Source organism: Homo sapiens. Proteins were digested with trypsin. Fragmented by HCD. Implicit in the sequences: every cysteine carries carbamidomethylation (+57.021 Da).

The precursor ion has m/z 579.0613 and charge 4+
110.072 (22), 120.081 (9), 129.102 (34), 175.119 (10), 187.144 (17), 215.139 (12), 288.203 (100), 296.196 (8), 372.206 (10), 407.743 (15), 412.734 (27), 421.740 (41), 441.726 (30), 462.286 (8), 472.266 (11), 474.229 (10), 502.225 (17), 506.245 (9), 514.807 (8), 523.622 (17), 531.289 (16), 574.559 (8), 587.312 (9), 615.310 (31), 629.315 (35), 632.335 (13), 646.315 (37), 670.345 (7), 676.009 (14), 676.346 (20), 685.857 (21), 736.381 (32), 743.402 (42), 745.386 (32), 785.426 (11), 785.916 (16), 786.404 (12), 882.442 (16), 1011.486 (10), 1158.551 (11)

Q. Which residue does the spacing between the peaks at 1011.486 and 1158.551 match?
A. The peaks are 147.065 apart, matching phenylalanine (F) with residue mass 147.068.

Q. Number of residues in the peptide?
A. The peptide has 19 residues.

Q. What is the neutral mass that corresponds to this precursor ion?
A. 2312.216 Da. Working: subtract the proton mass 1.00728 from the m/z, then multiply by 4.

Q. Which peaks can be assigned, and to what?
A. 175.119 y1 +R, 288.203 y2 +L, 531.289 y4 +QD, 646.315 y5 +D, 745.386 y6 +V, 882.442 y7 +H, 441.726 y7++, 1011.486 y8 +E, 506.245 y8++, 1158.551 y9 +F, 629.315 y10++ +V, 685.857 y11++ +L, 736.381 y12++ +T, 785.916 y13++ +V, 502.225 b4, 615.310 b5 +I, 743.402 b6 +K, 372.206 b6++, 421.740 b7++ +V, 472.266 b8++ +T, 523.622 b13+++, 676.009 b17+++, 412.734 b7-H2O++, 474.229 a4, 587.312 a5, 574.559 p-H2O++++, 187.144 internal TL-CO, 215.139 internal TL, 110.072 imm(H), 120.081 imm(F), 676.346 b17+++ isotope

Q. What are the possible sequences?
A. TDREIKVTLVFEHVDQDLR, high, 99%

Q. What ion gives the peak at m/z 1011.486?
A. Ion y8 is the peak at m/z 1011.486: the last 8 residues (EHVDQDLR), charge 1+.

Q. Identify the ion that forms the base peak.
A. For m/z 288.203, the assignment is y2: the last 2 residues (LR), charge 1+.

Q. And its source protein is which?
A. Cyclin-dependent kinase 4 (CDK4, P11802), residues 83 to 101.

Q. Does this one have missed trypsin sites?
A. 2: after R3 and K6.